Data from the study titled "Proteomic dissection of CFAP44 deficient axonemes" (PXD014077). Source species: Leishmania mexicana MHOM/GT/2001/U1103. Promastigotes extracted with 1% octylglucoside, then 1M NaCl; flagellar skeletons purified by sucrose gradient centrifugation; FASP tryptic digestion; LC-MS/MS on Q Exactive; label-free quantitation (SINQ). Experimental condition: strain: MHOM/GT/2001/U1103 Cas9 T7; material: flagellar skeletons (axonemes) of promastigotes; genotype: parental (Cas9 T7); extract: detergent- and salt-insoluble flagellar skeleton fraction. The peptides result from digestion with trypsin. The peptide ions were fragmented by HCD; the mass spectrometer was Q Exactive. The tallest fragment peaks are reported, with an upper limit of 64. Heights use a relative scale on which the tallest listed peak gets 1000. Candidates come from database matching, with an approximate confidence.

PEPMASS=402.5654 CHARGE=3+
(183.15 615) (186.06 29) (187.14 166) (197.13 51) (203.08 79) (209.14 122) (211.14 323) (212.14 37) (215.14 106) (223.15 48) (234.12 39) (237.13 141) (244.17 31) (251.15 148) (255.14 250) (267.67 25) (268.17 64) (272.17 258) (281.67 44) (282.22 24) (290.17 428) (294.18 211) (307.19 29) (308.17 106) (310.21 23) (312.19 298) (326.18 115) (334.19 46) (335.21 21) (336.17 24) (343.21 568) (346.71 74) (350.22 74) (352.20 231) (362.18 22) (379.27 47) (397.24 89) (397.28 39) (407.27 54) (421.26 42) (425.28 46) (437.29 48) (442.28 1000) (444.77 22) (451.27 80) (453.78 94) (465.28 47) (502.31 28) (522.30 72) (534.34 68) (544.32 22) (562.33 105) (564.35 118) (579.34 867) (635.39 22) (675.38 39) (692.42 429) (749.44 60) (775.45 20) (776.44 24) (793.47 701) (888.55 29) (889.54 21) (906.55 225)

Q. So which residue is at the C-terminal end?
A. The residue is arginine (R).

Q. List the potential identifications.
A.
  AMPLTLHVAPR | high, 99%

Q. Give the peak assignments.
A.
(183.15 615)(internal PL-CO) (186.06 29)(unassigned) (187.14 166)(internal LT-CO) (197.13 51)(internal LT-H2O) (203.08 79)(b2) (209.14 122)(internal HV-CO) (211.14 323)(internal PL) (212.14 37)(unassigned) (215.14 106)(internal LT) (223.15 48)(internal LH-CO) (234.12 39)(unassigned) (237.13 141)(internal HV) (244.17 31)(unassigned) (251.15 148)(internal LH) (255.14 250)(y2-NH3) (267.67 25)(unassigned) (268.17 64)(internal VAP) (272.17 258)(y2) (281.67 44)(unassigned) (282.22 24)(unassigned) (290.17 428)(y5²⁺) (294.18 211)(internal PLT-H2O) (307.19 29)(unassigned) (308.17 106)(internal HVA) (310.21 23)(unassigned) (312.19 298)(internal PLT) (326.18 115)(y3-NH3) (334.19 46)(internal TLH-H2O) (335.21 21)(y9³⁺) (336.17 24)(unassigned) (343.21 568)(y3) (346.71 74)(y6²⁺) (350.22 74)(internal LHV) (352.20 231)(internal TLH) (362.18 22)(unassigned) (379.27 47)(unassigned) (397.24 89)(y7²⁺) (397.28 39)(unassigned) (407.27 54)(unassigned) (421.26 42)(internal LHVA) (425.28 46)(internal PLTL) (437.29 48)(unassigned) (442.28 1000)(y4) (444.77 22)(y8-H2O²⁺) (451.27 80)(internal TLHV) (453.78 94)(y8²⁺) (465.28 47)(internal LTLH) (502.31 28)(y9²⁺) (522.30 72)(unassigned) (534.34 68)(unassigned) (544.32 22)(unassigned) (562.33 105)(unassigned) (564.35 118)(unassigned) (579.34 867)(y5) (635.39 22)(unassigned) (675.38 39)(unassigned) (692.42 429)(y6) (749.44 60)(unassigned) (775.45 20)(y7-H2O) (776.44 24)(y7-NH3) (793.47 701)(y7) (888.55 29)(y8-H2O) (889.54 21)(unassigned) (906.55 225)(y8)